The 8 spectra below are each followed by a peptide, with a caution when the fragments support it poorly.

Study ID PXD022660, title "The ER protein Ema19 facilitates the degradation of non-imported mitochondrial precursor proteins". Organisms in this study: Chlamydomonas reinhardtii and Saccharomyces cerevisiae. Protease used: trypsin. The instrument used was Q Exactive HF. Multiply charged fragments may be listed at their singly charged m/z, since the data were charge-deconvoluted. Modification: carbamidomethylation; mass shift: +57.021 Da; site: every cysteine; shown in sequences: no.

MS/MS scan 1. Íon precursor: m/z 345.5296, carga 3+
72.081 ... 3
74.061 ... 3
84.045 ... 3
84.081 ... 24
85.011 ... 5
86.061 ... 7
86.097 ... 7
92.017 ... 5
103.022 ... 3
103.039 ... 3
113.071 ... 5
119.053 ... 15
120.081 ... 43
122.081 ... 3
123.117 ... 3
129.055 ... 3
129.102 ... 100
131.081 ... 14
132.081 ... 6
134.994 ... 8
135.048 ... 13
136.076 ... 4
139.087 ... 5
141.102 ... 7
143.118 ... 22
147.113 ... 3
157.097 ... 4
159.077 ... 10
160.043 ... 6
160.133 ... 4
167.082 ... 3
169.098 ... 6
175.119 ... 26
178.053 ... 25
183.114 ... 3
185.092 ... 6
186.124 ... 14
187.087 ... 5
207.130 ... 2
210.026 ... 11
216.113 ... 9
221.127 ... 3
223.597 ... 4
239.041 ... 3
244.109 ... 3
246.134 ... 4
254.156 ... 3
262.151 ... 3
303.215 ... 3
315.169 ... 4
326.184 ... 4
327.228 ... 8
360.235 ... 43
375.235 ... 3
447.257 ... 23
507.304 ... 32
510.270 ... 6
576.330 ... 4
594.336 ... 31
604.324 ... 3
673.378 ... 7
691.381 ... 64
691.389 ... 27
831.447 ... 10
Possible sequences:
- GKGTPSFGKR, secure
Modified residues: none
Calculated mass: 1033.5669 Da
Peak annotations:
72.081 ... 3 "?"
74.061 ... 3 "T immonium"
84.045 ... 3 "?"
84.081 ... 24 "K-NH3 immonium"
85.011 ... 5 "?"
86.061 ... 7 "?"
86.097 ... 7 "?"
92.017 ... 5 "?"
103.022 ... 3 "?"
103.039 ... 3 "?"
113.071 ... 5 "b3-H2O++"
119.053 ... 15 "?"
120.081 ... 43 "F immonium"
122.081 ... 3 "?"
123.117 ... 3 "?"
129.055 ... 3 "?"
129.102 ... 100 "?"
131.081 ... 14 "?"
132.081 ... 6 "?"
134.994 ... 8 "?"
135.048 ... 13 "?"
136.076 ... 4 "?"
139.087 ... 5 "?"
141.102 ... 7 "?"
143.118 ... 22 "?"
147.113 ... 3 "?"
157.097 ... 4 "?"
159.077 ... 10 "?"
160.043 ... 6 "?"
160.133 ... 4 "?"
167.082 ... 3 "?"
169.098 ... 6 "b2-NH3"
175.119 ... 26 "y1"
178.053 ... 25 "?"
183.114 ... 3 "?"
185.092 ... 6 "?"
186.124 ... 14 "b2"
187.087 ... 5 "?"
207.130 ... 2 "?"
210.026 ... 11 "?"
216.113 ... 9 "?"
221.127 ... 3 "b5++"
223.597 ... 4 "?"
239.041 ... 3 "?"
244.109 ... 3 "?"
246.134 ... 4 "?"
254.156 ... 3 "y4++"
262.151 ... 3 "?"
303.215 ... 3 "y2"
315.169 ... 4 "?"
326.184 ... 4 "b4-H2O"
327.228 ... 8 "?"
360.235 ... 43 "y3"
375.235 ... 3 "?"
447.257 ... 23 "?"
507.304 ... 32 "y4"
510.270 ... 6 "b6-H2O"
576.330 ... 4 "y5-H2O"
594.336 ... 31 "y5"
604.324 ... 3 "?"
673.378 ... 7 "y6-H2O"
691.381 ... 64 "?"
691.389 ... 27 "y6"
831.447 ... 10 "y8-H2O"

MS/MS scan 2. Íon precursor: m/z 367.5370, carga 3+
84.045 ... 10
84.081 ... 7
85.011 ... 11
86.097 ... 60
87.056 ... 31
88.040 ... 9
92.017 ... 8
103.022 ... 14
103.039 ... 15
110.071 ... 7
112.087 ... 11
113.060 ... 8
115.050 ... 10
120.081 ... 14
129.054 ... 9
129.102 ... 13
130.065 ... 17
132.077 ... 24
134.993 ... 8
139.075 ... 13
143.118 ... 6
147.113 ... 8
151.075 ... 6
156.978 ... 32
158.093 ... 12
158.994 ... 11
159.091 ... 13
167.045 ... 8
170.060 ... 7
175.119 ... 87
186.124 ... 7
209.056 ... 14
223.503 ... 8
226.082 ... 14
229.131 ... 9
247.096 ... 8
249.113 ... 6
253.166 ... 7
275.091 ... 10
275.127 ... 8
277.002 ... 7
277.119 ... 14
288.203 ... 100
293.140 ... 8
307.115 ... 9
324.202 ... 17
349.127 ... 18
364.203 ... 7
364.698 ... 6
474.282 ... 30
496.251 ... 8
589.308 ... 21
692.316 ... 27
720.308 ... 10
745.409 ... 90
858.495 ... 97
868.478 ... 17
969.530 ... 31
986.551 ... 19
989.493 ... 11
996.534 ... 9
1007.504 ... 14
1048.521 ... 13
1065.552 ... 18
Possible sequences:
- NQLRDWIR, secure
Modified residues: none
Calculated mass: 1099.5887 Da
Peak annotations:
84.045 ... 10 "Q-NH3 immonium"
84.081 ... 7 "?"
85.011 ... 11 "?"
86.097 ... 60 "L/I immonium"
87.056 ... 31 "a1"
88.040 ... 9 "D immonium"
92.017 ... 8 "?"
103.022 ... 14 "?"
103.039 ... 15 "?"
110.071 ... 7 "?"
112.087 ... 11 "R-NH3 immonium"
113.060 ... 8 "?"
115.050 ... 10 "?"
120.081 ... 14 "?"
129.054 ... 9 "?"
129.102 ... 13 "?"
130.065 ... 17 "?"
132.077 ... 24 "?"
134.993 ... 8 "?"
139.075 ... 13 "?"
143.118 ... 6 "?"
147.113 ... 8 "?"
151.075 ... 6 "?"
156.978 ... 32 "?"
158.093 ... 12 "y1-NH3"
158.994 ... 11 "?"
159.091 ... 13 "W immonium"
167.045 ... 8 "?"
170.060 ... 7 "?"
175.119 ... 87 "y1"
186.124 ... 7 "?"
209.056 ... 14 "?"
223.503 ... 8 "?"
226.082 ... 14 "b2-NH3"
229.131 ... 9 "y3-NH3++"
247.096 ... 8 "?"
249.113 ... 6 "?"
253.166 ... 7 "?"
275.091 ... 10 "?"
275.127 ... 8 "?"
277.002 ... 7 "?"
277.119 ... 14 "?"
288.203 ... 100 "y2"
293.140 ... 8 "?"
307.115 ... 9 "?"
324.202 ... 17 "?"
349.127 ... 18 "?"
364.203 ... 7 "y5-H2O++"
364.698 ... 6 "y5-NH3++"
474.282 ... 30 "y3"
496.251 ... 8 "?"
589.308 ... 21 "y4"
692.316 ... 27 "?"
720.308 ... 10 "?"
745.409 ... 90 "y5"
858.495 ... 97 "y6"
868.478 ... 17 "?"
969.530 ... 31 "y7-NH3"
986.551 ... 19 "y7"
989.493 ... 11 "?"
996.534 ... 9 "?"
1007.504 ... 14 "?"
1048.521 ... 13 "?"
1065.552 ... 18 "?"

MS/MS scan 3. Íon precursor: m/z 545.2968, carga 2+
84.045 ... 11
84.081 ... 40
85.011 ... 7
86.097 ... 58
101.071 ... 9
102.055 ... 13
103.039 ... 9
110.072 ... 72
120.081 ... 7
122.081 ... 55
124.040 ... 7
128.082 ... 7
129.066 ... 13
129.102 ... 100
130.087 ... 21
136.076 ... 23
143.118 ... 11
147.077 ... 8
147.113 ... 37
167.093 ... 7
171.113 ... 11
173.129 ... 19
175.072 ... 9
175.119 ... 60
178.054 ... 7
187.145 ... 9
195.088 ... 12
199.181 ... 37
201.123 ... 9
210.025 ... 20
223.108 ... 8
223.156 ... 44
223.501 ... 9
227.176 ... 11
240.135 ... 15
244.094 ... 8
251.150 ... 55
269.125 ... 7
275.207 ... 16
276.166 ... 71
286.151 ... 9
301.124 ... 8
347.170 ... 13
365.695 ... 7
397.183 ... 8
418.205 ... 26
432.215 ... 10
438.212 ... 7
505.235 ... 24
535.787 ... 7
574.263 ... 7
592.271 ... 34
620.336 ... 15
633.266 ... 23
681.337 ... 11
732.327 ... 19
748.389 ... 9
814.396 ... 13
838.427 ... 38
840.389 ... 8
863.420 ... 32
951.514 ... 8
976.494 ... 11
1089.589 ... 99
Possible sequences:
- LLDQTKDTR, secure
Modified residues: none
Calculated mass: 1088.5826 Da
Peak annotations:
84.045 ... 11 "Q-NH3 immonium"
84.081 ... 40 "K-NH3 immonium"
85.011 ... 7 "?"
86.097 ... 58 "L/I immonium"
101.071 ... 9 "Q immonium"
102.055 ... 13 "?"
103.039 ... 9 "?"
110.072 ... 72 "?"
120.081 ... 7 "?"
122.081 ... 55 "?"
124.040 ... 7 "?"
128.082 ... 7 "?"
129.066 ... 13 "?"
129.102 ... 100 "?"
130.087 ... 21 "?"
136.076 ... 23 "?"
143.118 ... 11 "?"
147.077 ... 8 "?"
147.113 ... 37 "?"
167.093 ... 7 "?"
171.113 ... 11 "?"
173.129 ... 19 "?"
175.072 ... 9 "?"
175.119 ... 60 "y1"
178.054 ... 7 "?"
187.145 ... 9 "?"
195.088 ... 12 "?"
199.181 ... 37 "a2"
201.123 ... 9 "?"
210.025 ... 20 "?"
223.108 ... 8 "?"
223.156 ... 44 "?"
223.501 ... 9 "?"
227.176 ... 11 "b2"
240.135 ... 15 "?"
244.094 ... 8 "?"
251.150 ... 55 "?"
269.125 ... 7 "?"
275.207 ... 16 "?"
276.166 ... 71 "y2"
286.151 ... 9 "?"
301.124 ... 8 "?"
347.170 ... 13 "?"
365.695 ... 7 "y6-H2O++"
397.183 ... 8 "?"
418.205 ... 26 "?"
432.215 ... 10 "y7++"
438.212 ... 7 "?"
505.235 ... 24 "?"
535.787 ... 7 "?"
574.263 ... 7 "?"
592.271 ... 34 "?"
620.336 ... 15 "y5"
633.266 ... 23 "?"
681.337 ... 11 "?"
732.327 ... 19 "?"
748.389 ... 9 "y6"
814.396 ... 13 "?"
838.427 ... 38 "?"
840.389 ... 8 "?"
863.420 ... 32 "y7"
951.514 ... 8 "?"
976.494 ... 11 "y8"
1089.589 ... 99 "p"

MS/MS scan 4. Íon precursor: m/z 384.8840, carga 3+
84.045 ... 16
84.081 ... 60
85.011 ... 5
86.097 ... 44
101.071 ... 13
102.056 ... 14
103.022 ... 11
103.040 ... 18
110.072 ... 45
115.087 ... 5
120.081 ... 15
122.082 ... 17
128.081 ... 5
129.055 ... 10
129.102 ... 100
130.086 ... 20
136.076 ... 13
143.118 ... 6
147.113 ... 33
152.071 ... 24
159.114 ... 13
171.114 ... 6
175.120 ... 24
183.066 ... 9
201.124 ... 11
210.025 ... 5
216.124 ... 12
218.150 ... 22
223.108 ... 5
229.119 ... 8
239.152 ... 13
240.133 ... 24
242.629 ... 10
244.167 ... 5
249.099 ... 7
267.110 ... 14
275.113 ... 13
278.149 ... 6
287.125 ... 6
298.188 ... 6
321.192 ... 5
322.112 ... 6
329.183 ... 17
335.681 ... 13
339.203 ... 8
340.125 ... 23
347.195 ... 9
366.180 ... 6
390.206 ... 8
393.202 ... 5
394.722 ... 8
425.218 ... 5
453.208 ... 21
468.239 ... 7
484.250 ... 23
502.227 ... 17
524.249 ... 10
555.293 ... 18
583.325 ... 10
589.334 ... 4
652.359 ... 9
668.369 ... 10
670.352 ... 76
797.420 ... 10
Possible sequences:
- QKVELAHEAK, secure
Modified residues: none
Calculated mass: 1151.6299 Da
Protein: ATP synthase subunit 4, mitochondrial (ATP4, P05626)
Location: 177-186
Species: Saccharomyces cerevisiae
Peak annotations:
84.045 ... 16 "E-H2O immonium"
84.081 ... 60 "K-NH3 immonium"
85.011 ... 5 "?"
86.097 ... 44 "L/I immonium"
101.071 ... 13 "a1"
102.056 ... 14 "E immonium"
103.022 ... 11 "?"
103.040 ... 18 "?"
110.072 ... 45 "H immonium"
115.087 ... 5 "?"
120.081 ... 15 "b2-H2O++"
122.082 ... 17 "?"
128.081 ... 5 "?"
129.055 ... 10 "?"
129.102 ... 100 "y1-H2O"
130.086 ... 20 "y1-NH3"
136.076 ... 13 "?"
143.118 ... 6 "?"
147.113 ... 33 "y1"
152.071 ... 24 "?"
159.114 ... 13 "?"
171.114 ... 6 "?"
175.120 ... 24 "?"
183.066 ... 9 "?"
201.124 ... 11 "y2-NH3"
210.025 ... 5 "?"
216.124 ... 12 "?"
218.150 ... 22 "y2"
223.108 ... 5 "?"
229.119 ... 8 "?"
239.152 ... 13 "b2-H2O"
240.133 ... 24 "b2-NH3"
242.629 ... 10 "y4++"
244.167 ... 5 "?"
249.099 ... 7 "?"
267.110 ... 14 "?"
275.113 ... 13 "?"
278.149 ... 6 "y5++"
287.125 ... 6 "?"
298.188 ... 6 "?"
321.192 ... 5 "?"
322.112 ... 6 "?"
329.183 ... 17 "y3-H2O"
335.681 ... 13 "?"
339.203 ... 8 "b3-NH3"
340.125 ... 23 "?"
347.195 ... 9 "y3"
366.180 ... 6 "?"
390.206 ... 8 "y7-H2O++"
393.202 ... 5 "?"
394.722 ... 8 "b7-H2O++"
425.218 ... 5 "?"
453.208 ... 21 "?"
468.239 ... 7 "b4-NH3"
484.250 ... 23 "y4"
502.227 ... 17 "?"
524.249 ... 10 "?"
555.293 ... 18 "y5"
583.325 ... 10 "?"
589.334 ... 4 "?"
652.359 ... 9 "b6-NH3"
668.369 ... 10 "y6"
670.352 ... 76 "?"
797.420 ... 10 "y7"

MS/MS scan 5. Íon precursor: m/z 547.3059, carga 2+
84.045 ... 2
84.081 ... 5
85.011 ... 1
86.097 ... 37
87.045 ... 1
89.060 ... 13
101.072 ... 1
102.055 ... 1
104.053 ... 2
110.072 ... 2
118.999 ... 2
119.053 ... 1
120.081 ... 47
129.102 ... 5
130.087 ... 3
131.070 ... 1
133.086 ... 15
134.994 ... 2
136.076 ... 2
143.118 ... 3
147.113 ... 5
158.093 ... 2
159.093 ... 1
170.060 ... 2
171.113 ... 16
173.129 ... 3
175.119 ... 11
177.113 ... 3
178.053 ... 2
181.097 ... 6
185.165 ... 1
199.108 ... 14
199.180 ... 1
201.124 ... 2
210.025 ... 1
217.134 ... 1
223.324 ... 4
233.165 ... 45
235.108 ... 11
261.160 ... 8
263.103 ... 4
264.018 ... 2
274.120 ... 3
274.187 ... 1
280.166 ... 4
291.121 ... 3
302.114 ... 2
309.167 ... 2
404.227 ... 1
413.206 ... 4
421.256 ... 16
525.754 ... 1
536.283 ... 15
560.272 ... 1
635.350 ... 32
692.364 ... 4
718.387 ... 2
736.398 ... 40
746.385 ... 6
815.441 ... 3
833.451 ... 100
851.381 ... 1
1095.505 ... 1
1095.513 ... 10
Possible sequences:
- FLPTVDFVR, secure
Modified residues: none
Calculated mass: 1092.5968 Da
Protein: SAGA complex/NuA4 acetyltransferase complex subunit TRA1 (TRA1, P38811)
Location: 3374-3382
Species: Saccharomyces cerevisiae
Peak annotations:
84.045 ... 2 "?"
84.081 ... 5 "?"
85.011 ... 1 "?"
86.097 ... 37 "L/I immonium"
87.045 ... 1 "?"
89.060 ... 13 "?"
101.072 ... 1 "?"
102.055 ... 1 "?"
104.053 ... 2 "?"
110.072 ... 2 "?"
118.999 ... 2 "?"
119.053 ... 1 "?"
120.081 ... 47 "F immonium"
129.102 ... 5 "?"
130.087 ... 3 "?"
131.070 ... 1 "?"
133.086 ... 15 "?"
134.994 ... 2 "?"
136.076 ... 2 "?"
143.118 ... 3 "?"
147.113 ... 5 "?"
158.093 ... 2 "y1-NH3"
159.093 ... 1 "?"
170.060 ... 2 "?"
171.113 ... 16 "int(PT-CO)"
173.129 ... 3 "int(TV-CO)"
175.119 ... 11 "y1"
177.113 ... 3 "?"
178.053 ... 2 "?"
181.097 ... 6 "int(PT-H2O)"
185.165 ... 1 "?"
199.108 ... 14 "int(PT)"
199.180 ... 1 "?"
201.124 ... 2 "int(TV)"
210.025 ... 1 "?"
217.134 ... 1 "?"
223.324 ... 4 "?"
233.165 ... 45 "a2"
235.108 ... 11 "int(DF-CO)"
261.160 ... 8 "b2"
263.103 ... 4 "int(DF)"
264.018 ... 2 "?"
274.120 ... 3 "?"
274.187 ... 1 "y2"
280.166 ... 4 "?"
291.121 ... 3 "?"
302.114 ... 2 "?"
309.167 ... 2 "?"
404.227 ... 1 "y3-NH3"
413.206 ... 4 "int(PTVD)"
421.256 ... 16 "y3"
525.754 ... 1 "?"
536.283 ... 15 "y4"
560.272 ... 1 "int(PTVDF)"
635.350 ... 32 "y5"
692.364 ... 4 "?"
718.387 ... 2 "y6-H2O"
736.398 ... 40 "y6"
746.385 ... 6 "?"
815.441 ... 3 "y7-H2O"
833.451 ... 100 "y7"
851.381 ... 1 "?"
1095.505 ... 1 "?"
1095.513 ... 10 "?"

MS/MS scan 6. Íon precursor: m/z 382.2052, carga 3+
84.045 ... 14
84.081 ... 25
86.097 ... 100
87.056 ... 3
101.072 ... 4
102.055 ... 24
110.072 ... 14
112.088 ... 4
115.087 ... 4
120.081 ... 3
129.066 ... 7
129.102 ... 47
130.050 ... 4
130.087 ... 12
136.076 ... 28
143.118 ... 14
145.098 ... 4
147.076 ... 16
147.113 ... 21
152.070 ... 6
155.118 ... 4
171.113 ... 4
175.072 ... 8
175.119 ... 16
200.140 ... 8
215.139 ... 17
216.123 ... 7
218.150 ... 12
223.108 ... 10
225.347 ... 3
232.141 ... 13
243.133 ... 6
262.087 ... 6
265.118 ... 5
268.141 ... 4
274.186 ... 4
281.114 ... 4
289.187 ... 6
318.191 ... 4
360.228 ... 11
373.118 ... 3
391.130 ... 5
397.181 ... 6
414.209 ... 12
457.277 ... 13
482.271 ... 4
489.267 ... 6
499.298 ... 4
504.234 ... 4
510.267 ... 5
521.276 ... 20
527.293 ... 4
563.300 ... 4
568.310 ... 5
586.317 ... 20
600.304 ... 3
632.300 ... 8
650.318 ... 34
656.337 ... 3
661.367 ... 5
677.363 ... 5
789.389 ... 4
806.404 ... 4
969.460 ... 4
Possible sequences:
- QREIEEAAAK, secure
Modified residues: none
Calculated mass: 1143.5884 Da
Protein: Eukaryotic translation initiation factor 3 subunit A (RPG1, P38249)
Location: 857-866
Species: Saccharomyces cerevisiae
Peak annotations:
84.045 ... 14 "E-H2O immonium"
84.081 ... 25 "K-NH3 immonium"
86.097 ... 100 "L/I immonium"
87.056 ... 3 "?"
101.072 ... 4 "a1"
102.055 ... 24 "E immonium"
110.072 ... 14 "?"
112.088 ... 4 "R-NH3 immonium"
115.087 ... 4 "?"
120.081 ... 3 "?"
129.066 ... 7 "?"
129.102 ... 47 "y1-H2O"
130.050 ... 4 "?"
130.087 ... 12 "y1-NH3"
136.076 ... 28 "?"
143.118 ... 14 "?"
145.098 ... 4 "y3++"
147.076 ... 16 "?"
147.113 ... 21 "y1"
152.070 ... 6 "?"
155.118 ... 4 "?"
171.113 ... 4 "?"
175.072 ... 8 "?"
175.119 ... 16 "?"
200.140 ... 8 "y2-H2O"
215.139 ... 17 "?"
216.123 ... 7 "?"
218.150 ... 12 "y2"
223.108 ... 10 "?"
225.347 ... 3 "?"
232.141 ... 13 "?"
243.133 ... 6 "?"
262.087 ... 6 "?"
265.118 ... 5 "?"
268.141 ... 4 "b2-NH3"
274.186 ... 4 "?"
281.114 ... 4 "?"
289.187 ... 6 "y3"
318.191 ... 4 "?"
360.228 ... 11 "y4"
373.118 ... 3 "?"
391.130 ... 5 "?"
397.181 ... 6 "b3-NH3"
414.209 ... 12 "b3"
457.277 ... 13 "?"
482.271 ... 4 "?"
489.267 ... 6 "y5"
499.298 ... 4 "a4"
504.234 ... 4 "?"
510.267 ... 5 "b4-NH3"
521.276 ... 20 "?"
527.293 ... 4 "b4"
563.300 ... 4 "?"
568.310 ... 5 "?"
586.317 ... 20 "?"
600.304 ... 3 "y6-H2O"
632.300 ... 8 "?"
650.318 ... 34 "?"
656.337 ... 3 "b5"
661.367 ... 5 "?"
677.363 ... 5 "?"
789.389 ... 4 "?"
806.404 ... 4 "?"
969.460 ... 4 "?"

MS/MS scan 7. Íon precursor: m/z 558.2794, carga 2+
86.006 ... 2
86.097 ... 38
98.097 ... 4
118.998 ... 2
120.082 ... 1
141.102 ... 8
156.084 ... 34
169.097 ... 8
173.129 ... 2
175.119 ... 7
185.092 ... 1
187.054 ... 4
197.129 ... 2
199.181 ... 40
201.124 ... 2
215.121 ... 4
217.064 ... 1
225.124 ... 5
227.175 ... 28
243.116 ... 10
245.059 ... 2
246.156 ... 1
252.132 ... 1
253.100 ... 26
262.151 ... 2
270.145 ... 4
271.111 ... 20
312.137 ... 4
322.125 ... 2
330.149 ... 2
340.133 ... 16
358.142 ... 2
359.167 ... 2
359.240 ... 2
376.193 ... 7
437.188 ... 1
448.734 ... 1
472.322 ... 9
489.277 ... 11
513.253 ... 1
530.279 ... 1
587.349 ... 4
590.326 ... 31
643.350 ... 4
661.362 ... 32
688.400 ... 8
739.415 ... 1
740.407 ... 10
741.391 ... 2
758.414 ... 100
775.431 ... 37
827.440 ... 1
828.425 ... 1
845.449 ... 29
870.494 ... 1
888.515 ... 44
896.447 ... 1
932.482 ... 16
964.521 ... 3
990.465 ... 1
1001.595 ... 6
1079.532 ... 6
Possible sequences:
- [+42.0106]-MPSPSSSPRK, uncertain
- [+42.0106]-MPSSPSSPRK, outside chance
The order of two neighbouring residues is in doubt.
Peak annotations under the best match:
86.006 ... 2 "?"
86.097 ... 38 "?"
98.097 ... 4 "?"
118.998 ... 2 "?"
120.082 ... 1 "?"
141.102 ... 8 "?"
156.084 ... 34 "?"
169.097 ... 8 "?"
173.129 ... 2 "?"
175.119 ... 7 "?"
185.092 ... 1 "?"
187.054 ... 4 "?"
197.129 ... 2 "?"
199.181 ... 40 "?"
201.124 ... 2 "?"
215.121 ... 4 "?"
217.064 ... 1 "?"
225.124 ... 5 "?"
227.175 ... 28 "?"
243.116 ... 10 "a2"
245.059 ... 2 "?"
246.156 ... 1 "?"
252.132 ... 1 "?"
253.100 ... 26 "b2-H2O"
262.151 ... 2 "?"
270.145 ... 4 "?"
271.111 ... 20 "b2"
312.137 ... 4 "?"
322.125 ... 2 "?"
330.149 ... 2 "a3"
340.133 ... 16 "b3-H2O"
358.142 ... 2 "b3"
359.167 ... 2 "?"
359.240 ... 2 "?"
376.193 ... 7 "?"
437.188 ... 1 "b4-H2O"
448.734 ... 1 "?"
472.322 ... 9 "?"
489.277 ... 11 "?"
513.253 ... 1 "?"
530.279 ... 1 "?"
587.349 ... 4 "?"
590.326 ... 31 "?"
643.350 ... 4 "y6-H2O"
661.362 ... 32 "y6"
688.400 ... 8 "?"
739.415 ... 1 "?"
740.407 ... 10 "y7-H2O"
741.391 ... 2 "y7-NH3"
758.414 ... 100 "y7"
775.431 ... 37 "?"
827.440 ... 1 "y8-H2O"
828.425 ... 1 "y8-NH3"
845.449 ... 29 "y8"
870.494 ... 1 "?"
888.515 ... 44 "?"
896.447 ... 1 "?"
932.482 ... 16 "?"
964.521 ... 3 "?"
990.465 ... 1 "?"
1001.595 ... 6 "?"
1079.532 ... 6 "?"

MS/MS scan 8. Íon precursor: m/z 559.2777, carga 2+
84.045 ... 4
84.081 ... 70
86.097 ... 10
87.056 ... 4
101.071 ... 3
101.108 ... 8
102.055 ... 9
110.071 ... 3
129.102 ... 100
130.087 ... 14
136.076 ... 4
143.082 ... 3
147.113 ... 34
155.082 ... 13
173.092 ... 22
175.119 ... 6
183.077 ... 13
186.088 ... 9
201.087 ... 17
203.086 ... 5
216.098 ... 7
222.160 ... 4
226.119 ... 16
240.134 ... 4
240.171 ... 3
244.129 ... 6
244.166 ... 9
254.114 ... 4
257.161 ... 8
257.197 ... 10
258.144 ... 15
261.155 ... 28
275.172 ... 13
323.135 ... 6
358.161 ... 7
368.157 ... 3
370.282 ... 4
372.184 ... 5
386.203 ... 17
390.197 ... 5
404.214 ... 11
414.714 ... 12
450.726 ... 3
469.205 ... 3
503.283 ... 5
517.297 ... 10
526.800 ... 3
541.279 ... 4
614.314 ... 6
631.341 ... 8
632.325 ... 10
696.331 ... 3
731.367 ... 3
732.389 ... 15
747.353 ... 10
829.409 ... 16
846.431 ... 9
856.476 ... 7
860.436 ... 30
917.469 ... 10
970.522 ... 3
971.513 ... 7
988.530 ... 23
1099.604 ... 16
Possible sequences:
- EAANTNIEQK, secure
Modified residues: none
Calculated mass: 1116.5411 Da
Protein: ATP-dependent RNA helicase ROK1 (ROK1, P45818)
Location: 339-348
Species: Saccharomyces cerevisiae
Peak annotations:
84.045 ... 4 "E-H2O immonium"
84.081 ... 70 "K-NH3 immonium"
86.097 ... 10 "L/I immonium"
87.056 ... 4 "N immonium"
101.071 ... 3 "Q immonium"
101.108 ... 8 "K immonium"
102.055 ... 9 "a1"
110.071 ... 3 "?"
129.102 ... 100 "y1-H2O"
130.087 ... 14 "y1-NH3"
136.076 ... 4 "?"
143.082 ... 3 "?"
147.113 ... 34 "y1"
155.082 ... 13 "?"
173.092 ... 22 "a2"
175.119 ... 6 "?"
183.077 ... 13 "b2-H2O"
186.088 ... 9 "?"
201.087 ... 17 "b2"
203.086 ... 5 "?"
216.098 ... 7 "?"
222.160 ... 4 "?"
226.119 ... 16 "?"
240.134 ... 4 "?"
240.171 ... 3 "?"
244.129 ... 6 "a3"
244.166 ... 9 "?"
254.114 ... 4 "b3-H2O"
257.161 ... 8 "y2-H2O"
257.197 ... 10 "?"
258.144 ... 15 "y2-NH3"
261.155 ... 28 "?"
275.172 ... 13 "y2"
323.135 ... 6 "?"
358.161 ... 7 "?"
368.157 ... 3 "b4-H2O"
370.282 ... 4 "?"
372.184 ... 5 "?"
386.203 ... 17 "y3-H2O"
390.197 ... 5 "?"
404.214 ... 11 "y3"
414.714 ... 12 "y7-H2O++"
450.726 ... 3 "y8-NH3++"
469.205 ... 3 "b5-H2O"
503.283 ... 5 "?"
517.297 ... 10 "y4"
526.800 ... 3 "?"
541.279 ... 4 "?"
614.314 ... 6 "y5-NH3"
631.341 ... 8 "y5"
632.325 ... 10 "?"
696.331 ... 3 "b7-H2O"
731.367 ... 3 "?"
732.389 ... 15 "y6"
747.353 ... 10 "?"
829.409 ... 16 "y7-NH3"
846.431 ... 9 "y7"
856.476 ... 7 "?"
860.436 ... 30 "?"
917.469 ... 10 "y8"
970.522 ... 3 "?"
971.513 ... 7 "?"
988.530 ... 23 "?"
1099.604 ... 16 "?"